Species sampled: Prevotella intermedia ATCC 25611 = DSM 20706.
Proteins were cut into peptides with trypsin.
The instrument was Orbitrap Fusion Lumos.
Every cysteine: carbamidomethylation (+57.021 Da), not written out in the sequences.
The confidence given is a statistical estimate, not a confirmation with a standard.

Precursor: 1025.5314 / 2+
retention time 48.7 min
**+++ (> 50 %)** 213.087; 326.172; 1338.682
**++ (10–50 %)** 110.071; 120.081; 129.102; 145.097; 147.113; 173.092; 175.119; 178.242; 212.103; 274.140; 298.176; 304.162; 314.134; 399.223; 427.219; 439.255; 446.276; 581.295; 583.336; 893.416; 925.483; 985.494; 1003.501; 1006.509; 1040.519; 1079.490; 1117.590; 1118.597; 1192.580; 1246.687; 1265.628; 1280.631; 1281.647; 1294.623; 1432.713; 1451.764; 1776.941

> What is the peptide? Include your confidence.
TATPDIIGQLDDNIHWIK
Estimated probability: 99%

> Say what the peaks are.
110.07 = H immonium, 129.10 = y1-H2O+, 145.10 = a2+, 147.11 = y1+, 173.09 = b2+, 274.14 = b3+, 314.13 = TPD internal, 326.17 = PDI internal, 399.22 = DIIG internal, 427.22 = TPDI internal, 439.26 = PDII internal, 446.28 = y3+, 581.30 = b6-H2O+, 583.34 = y4+, 925.48 = y7+, 1040.52 = y8+, 1281.65 = y10+, 1338.68 = y11+, 1451.76 = y12+, 1776.94 = y15+

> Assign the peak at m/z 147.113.
At m/z 147.113 the ion is y1+, which denotes the last residue (K), charge 1+.

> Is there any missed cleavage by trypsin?
Missed sites: 0.